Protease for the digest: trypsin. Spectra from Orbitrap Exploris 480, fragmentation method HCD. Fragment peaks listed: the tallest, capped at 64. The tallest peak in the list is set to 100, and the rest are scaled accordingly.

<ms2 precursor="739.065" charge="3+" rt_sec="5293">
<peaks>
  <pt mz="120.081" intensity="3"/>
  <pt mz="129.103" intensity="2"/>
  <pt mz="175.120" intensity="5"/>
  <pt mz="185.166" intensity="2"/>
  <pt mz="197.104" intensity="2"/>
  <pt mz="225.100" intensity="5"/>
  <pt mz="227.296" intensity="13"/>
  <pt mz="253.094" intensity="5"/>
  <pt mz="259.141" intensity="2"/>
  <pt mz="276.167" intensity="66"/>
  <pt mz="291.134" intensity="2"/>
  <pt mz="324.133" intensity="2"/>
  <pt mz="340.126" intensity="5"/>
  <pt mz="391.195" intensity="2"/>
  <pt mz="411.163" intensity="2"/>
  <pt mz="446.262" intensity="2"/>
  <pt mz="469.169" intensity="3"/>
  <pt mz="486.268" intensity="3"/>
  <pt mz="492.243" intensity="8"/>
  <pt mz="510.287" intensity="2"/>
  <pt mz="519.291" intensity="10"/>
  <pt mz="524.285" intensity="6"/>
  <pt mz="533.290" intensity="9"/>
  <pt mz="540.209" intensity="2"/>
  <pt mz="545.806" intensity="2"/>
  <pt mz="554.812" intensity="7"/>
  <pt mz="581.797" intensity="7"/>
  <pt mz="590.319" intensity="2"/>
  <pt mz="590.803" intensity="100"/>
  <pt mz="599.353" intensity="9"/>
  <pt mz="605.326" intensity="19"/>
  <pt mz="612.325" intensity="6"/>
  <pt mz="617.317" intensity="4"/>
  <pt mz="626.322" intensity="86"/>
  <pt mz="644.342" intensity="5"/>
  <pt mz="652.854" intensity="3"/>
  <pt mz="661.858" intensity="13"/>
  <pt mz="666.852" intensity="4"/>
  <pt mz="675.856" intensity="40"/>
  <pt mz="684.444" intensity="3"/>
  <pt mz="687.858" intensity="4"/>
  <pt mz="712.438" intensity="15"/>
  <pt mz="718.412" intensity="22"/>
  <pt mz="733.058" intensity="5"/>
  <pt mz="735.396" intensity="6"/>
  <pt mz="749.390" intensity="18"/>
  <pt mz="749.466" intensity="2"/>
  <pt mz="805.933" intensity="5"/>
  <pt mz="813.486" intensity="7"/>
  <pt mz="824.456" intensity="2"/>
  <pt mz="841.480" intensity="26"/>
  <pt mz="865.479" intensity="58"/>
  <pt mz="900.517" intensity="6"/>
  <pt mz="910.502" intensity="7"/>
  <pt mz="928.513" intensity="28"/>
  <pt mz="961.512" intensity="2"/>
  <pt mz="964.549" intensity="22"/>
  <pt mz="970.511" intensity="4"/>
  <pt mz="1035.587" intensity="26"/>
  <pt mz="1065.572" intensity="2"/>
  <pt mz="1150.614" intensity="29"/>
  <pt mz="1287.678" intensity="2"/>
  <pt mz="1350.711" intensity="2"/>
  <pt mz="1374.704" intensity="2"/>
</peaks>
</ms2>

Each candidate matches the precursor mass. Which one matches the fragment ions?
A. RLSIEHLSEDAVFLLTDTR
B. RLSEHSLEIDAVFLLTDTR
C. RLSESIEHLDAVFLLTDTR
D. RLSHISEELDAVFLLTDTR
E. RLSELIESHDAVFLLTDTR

E

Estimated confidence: confident
Identified fragments: b(10)++ = 590.803, b(11)++ = 626.322, y(2) = 276.167, y(7) = 865.479, b(12)++ = 675.856, y(10) = 1150.614, b(8) = 928.513, y(9) = 1035.587, b(7) = 841.480, y(6) = 718.412, y(8) = 964.549, y(5) = 605.326, b(13)++ = 749.390, b(6) = 712.438, b(5) = 599.353, b(9)++ = 533.290, y(4) = 492.243, b(8)-H2O = 910.502, b(10)-H2O++ = 581.797, a(7) = 813.486, a(8) = 900.517, b(9)-H2O++ = 524.285, internal-HD = 253.094, y(1) = 175.120, b(14)++ = 805.933, internal-SH = 225.100, y(11)++ = 644.342, internal-SHD = 340.126, precursor-H2O+++ = 733.058, b(11)-H2O++ = 617.317, y(12)++ = 687.858, b(17)++ = 970.511, b(12)-H2O++ = 666.852, a(6) = 684.444, internal-ESHD = 469.169, b(4) = 486.268, imm(F) = 120.081, y(3) = 391.195, internal-SHDA = 411.163, y(12) = 1374.704, y(2)-NH3 = 259.141, y(11) = 1287.678, internal-HDA = 324.133, b(9) = 1065.572, internal-SH-CO = 197.104, b(17)-H2O++ = 961.512, b(12) = 1350.711, b(7)-NH3 = 824.456